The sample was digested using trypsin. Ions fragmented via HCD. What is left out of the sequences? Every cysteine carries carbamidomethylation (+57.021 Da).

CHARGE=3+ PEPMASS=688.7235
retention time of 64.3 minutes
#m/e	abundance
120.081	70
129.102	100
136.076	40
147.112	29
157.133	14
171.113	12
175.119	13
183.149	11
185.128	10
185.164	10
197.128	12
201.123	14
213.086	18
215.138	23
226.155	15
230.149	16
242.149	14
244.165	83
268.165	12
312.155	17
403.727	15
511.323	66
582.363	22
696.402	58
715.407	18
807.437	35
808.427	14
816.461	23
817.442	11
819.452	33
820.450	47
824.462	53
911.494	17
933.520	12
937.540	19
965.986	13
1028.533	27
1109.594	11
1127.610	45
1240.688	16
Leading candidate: TKIGPFATPDVIQNAPGLPK
Est. probability: 0.99
Modified residues: none
Formula: C95H154N24O27
Error: +3.5 ppm
Explained intensity: 72%
Bonds covered: 11 of 19
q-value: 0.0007
Stretches of unproven order: T1-K2, I3-A7, P9-D10, P16-L18
What each peak is:
- y1+, 147.112
- y2+, 244.165
- y5+, 511.323
- y6+, 582.363
- y7+, 696.402
- y8+, 824.462
- y9+, 937.540
- b2+, 230.149
- b7+, 715.407
- b8+, 816.461
- b10+, 1028.533
- b11+, 1127.610
- b12+, 1240.688
- y1-H2O+, 129.102
- y2-H2O+, 226.155
- y8-NH3+, 807.437
- b11-H2O+, 1109.594
- b16-NH3++, 817.442
- int(IG), 171.113
- int(PD), 213.086
- int(IQ), 242.149
- int(IGP), 268.165
- int(PDV), 312.155
- F immonium, 120.081